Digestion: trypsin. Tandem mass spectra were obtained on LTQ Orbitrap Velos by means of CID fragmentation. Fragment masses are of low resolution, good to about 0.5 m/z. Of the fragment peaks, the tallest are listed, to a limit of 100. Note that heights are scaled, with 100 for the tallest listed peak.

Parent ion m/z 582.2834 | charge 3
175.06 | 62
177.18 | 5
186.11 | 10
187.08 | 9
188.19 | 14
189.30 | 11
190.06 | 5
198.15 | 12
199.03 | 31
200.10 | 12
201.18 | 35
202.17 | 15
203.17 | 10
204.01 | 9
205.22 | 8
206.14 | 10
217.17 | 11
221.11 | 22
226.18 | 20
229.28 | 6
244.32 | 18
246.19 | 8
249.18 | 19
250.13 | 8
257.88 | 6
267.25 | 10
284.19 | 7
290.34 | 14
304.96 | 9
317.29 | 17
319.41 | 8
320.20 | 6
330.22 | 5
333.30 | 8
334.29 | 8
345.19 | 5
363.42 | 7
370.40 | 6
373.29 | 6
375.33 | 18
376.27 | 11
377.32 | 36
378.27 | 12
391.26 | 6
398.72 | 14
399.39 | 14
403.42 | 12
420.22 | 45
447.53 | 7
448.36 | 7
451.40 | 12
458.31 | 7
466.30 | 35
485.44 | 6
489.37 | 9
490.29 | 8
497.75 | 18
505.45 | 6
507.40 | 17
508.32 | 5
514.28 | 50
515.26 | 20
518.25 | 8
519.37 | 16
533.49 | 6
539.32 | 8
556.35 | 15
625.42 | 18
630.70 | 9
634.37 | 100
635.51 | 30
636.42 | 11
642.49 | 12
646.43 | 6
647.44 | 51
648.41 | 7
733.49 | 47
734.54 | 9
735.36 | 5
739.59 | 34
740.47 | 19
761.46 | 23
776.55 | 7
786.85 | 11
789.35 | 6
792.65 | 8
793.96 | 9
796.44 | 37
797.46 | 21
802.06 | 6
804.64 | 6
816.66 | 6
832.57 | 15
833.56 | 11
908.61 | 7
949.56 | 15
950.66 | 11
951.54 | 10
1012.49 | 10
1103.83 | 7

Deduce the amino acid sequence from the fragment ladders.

For precursor m/z 582.2834 and charge 3+: neutral mass 1743.828 Da.

The y series goes from the C-terminus, and its starting value is water plus a proton (19.018):
y1 175.06: +156.04 = R
y2 290.34: +115.28 = D
y3 377.32: +86.98 = S
y4 514.28: +136.96 = H
y5 642.49: +128.21 = Q
y6 739.59: +97.10 = P
y7 796.44: +56.85 = G
y9 1012.49: +216.05 = a gap (could be D + T, or E + S, in either order)
Final y -> MH+: 732.35 = an unread stretch

b series, N-terminal end first, starting from the mass of a proton (1.007):
b1 420.22: +419.21 = D with the terminal +304.21
b2 519.37: +99.15 = V
b3 634.37: +115.00 = D
b4 733.49: +99.12 = V
b6 949.56: +216.07 = a gap (could be D + T, or E + S, in either order)

So far the sequence reads [iTRAQ8plex]-DVDV[gap 216.07]GPQHSDR, with masses in place of the unread parts.

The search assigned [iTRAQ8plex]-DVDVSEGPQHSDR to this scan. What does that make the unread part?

The gap of 216.07 is SE, calculated 216.075.
Whole peptide: calculated 1743.833 Da, measured 1743.828.

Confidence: confident, 99%
Explained peaks: 175.06 (y1), 257.88 (y4^2), 290.34 (y2), 370.40 (y6^2), 377.32 (y3), 378.27 (y3+i), 398.72 (y7^2), 420.22 (b1), 466.30 (b6-18^2), 514.28 (y4), 515.26 (y4+i), 519.37 (b2), 556.35 (y10^2), 634.37 (b3), 635.51 (b3+i), 642.49 (y5), 733.49 (b4), 734.54 (b4+i), 739.59 (y6), 740.47 (y6+i), 796.44 (y7), 797.46 (y7+i), 949.56 (b6), 950.66 (b6+i), 1012.49 (y9)